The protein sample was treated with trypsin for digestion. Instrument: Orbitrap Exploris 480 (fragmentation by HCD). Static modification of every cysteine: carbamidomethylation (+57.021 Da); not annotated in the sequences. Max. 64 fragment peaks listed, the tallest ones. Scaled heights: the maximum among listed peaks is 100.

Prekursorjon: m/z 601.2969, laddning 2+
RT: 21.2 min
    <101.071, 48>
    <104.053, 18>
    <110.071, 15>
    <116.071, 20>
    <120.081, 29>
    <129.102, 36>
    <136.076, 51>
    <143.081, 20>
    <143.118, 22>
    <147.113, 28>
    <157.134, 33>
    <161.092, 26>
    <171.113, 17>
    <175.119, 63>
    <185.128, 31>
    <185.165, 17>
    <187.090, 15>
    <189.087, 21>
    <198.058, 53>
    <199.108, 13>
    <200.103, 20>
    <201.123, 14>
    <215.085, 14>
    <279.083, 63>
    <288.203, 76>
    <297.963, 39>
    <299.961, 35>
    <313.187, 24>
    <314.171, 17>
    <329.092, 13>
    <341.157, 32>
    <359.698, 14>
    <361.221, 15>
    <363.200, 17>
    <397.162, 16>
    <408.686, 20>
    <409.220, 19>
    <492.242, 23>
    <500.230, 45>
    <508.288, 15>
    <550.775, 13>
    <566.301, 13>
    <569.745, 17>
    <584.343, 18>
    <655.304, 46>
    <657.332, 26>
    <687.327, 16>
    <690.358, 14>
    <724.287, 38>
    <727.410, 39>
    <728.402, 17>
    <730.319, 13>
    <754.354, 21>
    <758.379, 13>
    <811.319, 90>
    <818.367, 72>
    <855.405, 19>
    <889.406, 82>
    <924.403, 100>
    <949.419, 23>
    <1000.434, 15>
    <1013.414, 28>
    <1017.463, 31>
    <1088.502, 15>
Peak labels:
175.119	y1 +R
727.410	y6
550.775	y9++ +PEM[Oxidation]
199.108	b2 +TP
171.113	a2
104.053	immonium M
Sequence: TPEM[Oxidation]PVLENR
Est. probability: 90%
Competing matches: nothing close
Mods: oxidation on M4
Theoretical neutral mass: 1200.5809 Da
Precursor error: -1.4 ppm
Explained intensity: 9%
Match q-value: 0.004
Observed mass: 1200.579 Da
Residues the ladder does not order: E3-M4, P5-N9